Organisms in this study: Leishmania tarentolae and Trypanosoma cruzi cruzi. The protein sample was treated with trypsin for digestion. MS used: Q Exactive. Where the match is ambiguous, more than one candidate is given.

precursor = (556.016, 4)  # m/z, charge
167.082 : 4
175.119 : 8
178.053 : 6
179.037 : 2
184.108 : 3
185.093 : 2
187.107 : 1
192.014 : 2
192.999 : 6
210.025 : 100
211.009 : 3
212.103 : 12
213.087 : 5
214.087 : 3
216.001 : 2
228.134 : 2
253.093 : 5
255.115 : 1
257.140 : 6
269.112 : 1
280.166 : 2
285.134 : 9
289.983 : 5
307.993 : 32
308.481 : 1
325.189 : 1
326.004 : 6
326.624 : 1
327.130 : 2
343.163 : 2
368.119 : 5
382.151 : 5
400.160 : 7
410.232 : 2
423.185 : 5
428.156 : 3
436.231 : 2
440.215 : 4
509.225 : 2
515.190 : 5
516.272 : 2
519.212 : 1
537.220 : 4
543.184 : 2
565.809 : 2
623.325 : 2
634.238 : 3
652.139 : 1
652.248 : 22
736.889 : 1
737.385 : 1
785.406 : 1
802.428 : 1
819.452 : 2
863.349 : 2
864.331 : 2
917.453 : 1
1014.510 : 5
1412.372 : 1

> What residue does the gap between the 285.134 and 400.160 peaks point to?
The spacing comes out at 115.026. That corresponds to aspartate (D), residue mass 115.027.

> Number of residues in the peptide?
18 amino acid residues.

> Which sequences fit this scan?
HFDHDPNLDVPDLNRFNR (0.99)

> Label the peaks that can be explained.
652.25 = b5, 285.13 = b2, 175.12 = y1, 400.16 = b3, 257.14 = a2, 382.15 = b3-H2O, 515.19 = int. FDHD, 368.12 = int. DHD, 1014.51 = y8-NH3, 440.22 = int. DPNL, 537.22 = b4, 634.24 = b5-H2O, 509.23 = a4, 516.27 = y8(2+), 410.23 = y6(2+), 327.13 = int. DPN, 436.23 = y3, 863.35 = b7, 565.81 = y9(2+), 343.16 = int. NLD, 819.45 = y6, 623.33 = y10(2+), 269.11 = b4(2+), 917.45 = y7-NH3, 802.43 = y6-NH3, 737.39 = y12(2+)+i, 736.89 = y12(2+), 326.62 = b5(2+), 785.41 = y13(2+), 325.19 = int. PNL, 519.21 = b4-H2O

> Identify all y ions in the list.
y1, y3, y6, y8, y9, y10, y12 and y13.

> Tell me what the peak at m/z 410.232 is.
The peak at m/z 410.232 is assigned to y6(2+), which represents the last 6 residues (LNRFNR), charge 2+.

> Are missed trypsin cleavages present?
Missed cleavages: 1; C-terminal to R15.